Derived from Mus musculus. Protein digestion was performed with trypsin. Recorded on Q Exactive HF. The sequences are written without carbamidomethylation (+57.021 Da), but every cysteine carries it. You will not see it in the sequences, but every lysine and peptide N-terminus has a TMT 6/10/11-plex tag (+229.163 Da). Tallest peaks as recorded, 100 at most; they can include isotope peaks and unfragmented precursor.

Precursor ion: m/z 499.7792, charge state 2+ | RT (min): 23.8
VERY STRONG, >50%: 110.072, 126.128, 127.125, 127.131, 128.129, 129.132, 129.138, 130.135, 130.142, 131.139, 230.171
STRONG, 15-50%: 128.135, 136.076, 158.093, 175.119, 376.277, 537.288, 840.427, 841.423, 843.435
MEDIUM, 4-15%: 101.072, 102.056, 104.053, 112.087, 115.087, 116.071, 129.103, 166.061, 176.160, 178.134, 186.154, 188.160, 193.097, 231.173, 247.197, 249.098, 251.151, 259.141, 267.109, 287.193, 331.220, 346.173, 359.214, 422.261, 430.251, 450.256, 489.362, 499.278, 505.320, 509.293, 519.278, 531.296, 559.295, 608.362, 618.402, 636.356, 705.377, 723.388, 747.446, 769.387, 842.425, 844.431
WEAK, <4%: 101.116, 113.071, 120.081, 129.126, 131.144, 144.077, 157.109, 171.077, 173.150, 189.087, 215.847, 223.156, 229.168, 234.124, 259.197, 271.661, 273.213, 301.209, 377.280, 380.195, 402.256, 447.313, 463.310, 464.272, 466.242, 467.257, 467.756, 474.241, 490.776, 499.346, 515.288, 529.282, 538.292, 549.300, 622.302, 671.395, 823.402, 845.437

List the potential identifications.
GYSVSTR
Match confidence: near certain
Alternatives: none found

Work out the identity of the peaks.
y1 +R (175.119) | y5 (549.300) | b1 +G (287.193) | b2 +Y (450.256) | b3 +S (537.288) | b4 +V (636.356) | b5 +S (723.388) | y1-H2O (157.109) | y1-NH3 (158.093) | y2-NH3 (259.141) | y3-NH3 (346.173) | b3-H2O (519.278) | b5-H2O (705.377) | a1 (259.197) | a2 (422.261) | a3 (509.293) | a4 (608.362) | p-H2O 2+ (490.776) | R-NH3 immonium (112.087) | Y immonium (136.076) | whole tag (230.171) | reporter ion (126.128) | reporter ion (127.125) | reporter ion (127.131) | reporter ion (128.129) | reporter ion (128.135) | reporter ion (129.126) | reporter ion (129.132) | reporter ion (129.138) | reporter ion (130.135) | reporter ion (130.142) | reporter ion (131.139) | reporter ion (131.144) | whole tag isotope (231.173) | b3 isotope (538.292)

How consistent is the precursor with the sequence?
The calculated m/z equals 499.7771; accordingly, the error equals +4.3 ppm.